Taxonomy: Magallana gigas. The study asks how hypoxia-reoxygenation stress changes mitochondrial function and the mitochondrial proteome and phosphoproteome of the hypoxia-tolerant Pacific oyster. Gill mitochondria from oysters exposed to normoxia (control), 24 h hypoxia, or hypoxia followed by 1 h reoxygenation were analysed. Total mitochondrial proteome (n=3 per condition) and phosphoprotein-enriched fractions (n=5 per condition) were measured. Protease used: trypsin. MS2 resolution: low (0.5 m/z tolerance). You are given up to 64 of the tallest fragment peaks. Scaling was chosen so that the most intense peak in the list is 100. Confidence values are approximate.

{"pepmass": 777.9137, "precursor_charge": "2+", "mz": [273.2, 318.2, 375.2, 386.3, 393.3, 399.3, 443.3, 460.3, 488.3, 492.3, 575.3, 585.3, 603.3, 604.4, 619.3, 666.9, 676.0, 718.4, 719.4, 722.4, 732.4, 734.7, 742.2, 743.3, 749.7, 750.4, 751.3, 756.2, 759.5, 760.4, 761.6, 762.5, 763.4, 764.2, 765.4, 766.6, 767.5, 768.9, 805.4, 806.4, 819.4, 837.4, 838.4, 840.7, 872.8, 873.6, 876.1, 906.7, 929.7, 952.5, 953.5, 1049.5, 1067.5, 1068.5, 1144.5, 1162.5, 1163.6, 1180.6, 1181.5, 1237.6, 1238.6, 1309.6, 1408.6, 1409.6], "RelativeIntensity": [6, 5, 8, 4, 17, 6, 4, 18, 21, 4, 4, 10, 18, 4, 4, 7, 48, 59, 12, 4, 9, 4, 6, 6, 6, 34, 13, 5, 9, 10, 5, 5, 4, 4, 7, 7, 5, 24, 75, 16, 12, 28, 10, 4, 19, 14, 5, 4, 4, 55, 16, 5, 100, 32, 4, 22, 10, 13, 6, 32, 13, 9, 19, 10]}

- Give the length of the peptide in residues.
  The peptide is 14 residues long.

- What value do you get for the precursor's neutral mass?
  With 1.00728 as the proton mass, (m/z − 1.00728) × 2 = 1553.813 Da.

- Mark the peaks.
  m/z 393.3: y(3) +FVK
m/z 492.3: y(4) +V
m/z 718.4: y(6) +PE
m/z 805.4: y(7) +S
m/z 952.5: y(8) +F
m/z 1067.5: y(9) +D
m/z 1180.6: y(10) +L
m/z 1237.6: y(11) +G
m/z 619.3: y(11)(2+)
m/z 676.0: y(12)(2+) +L
m/z 318.2: b(3) +GFL
m/z 488.3: b(5) +GL
m/z 603.3: b(6) +D
m/z 750.4: b(7) +F
m/z 837.4: b(8) +S
m/z 1162.5: b(11) +PEV
m/z 1309.6: b(12) +F
m/z 1408.6: b(13) +V
m/z 1049.5: y(9)-18
m/z 666.9: y(12)-18(2+)
m/z 585.3: b(6)-18
m/z 732.4: b(7)-18
m/z 819.4: b(8)-18
m/z 1144.5: b(11)-18
m/z 460.3: a(5)
m/z 575.3: a(6)
m/z 722.4: a(7)
m/z 768.9: p-18(2+)
m/z 604.4: b(6) isotope
m/z 719.4: y(6) isotope
m/z 751.3: b(7) isotope
m/z 806.4: y(7) isotope
m/z 838.4: b(8) isotope
m/z 953.5: y(8) isotope
m/z 1068.5: y(9) isotope
m/z 1181.5: y(10) isotope
m/z 1238.6: y(11) isotope
m/z 1409.6: b(13) isotope

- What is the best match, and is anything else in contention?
  GFLGLDFSPEVFVK
How sure: 99%
Also possible: none close

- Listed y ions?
  y3, y4, y6, y7, y8, y9, y10, y11 and y12.

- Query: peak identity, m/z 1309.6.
  m/z 1309.6 is identified as b(12), representing the first 12 residues (GFLGLDFSPEVF), charge 1+.

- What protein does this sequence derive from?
  Apple domain-containing protein (CGI_10024564, K1QZS4), residues 1161 to 1174 (other genes whose proteins hold it: 8).

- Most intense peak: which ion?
  The signal at m/z 1067.5 is annotated y(9): the last 9 residues (DFSPEVFVK), charge 1+.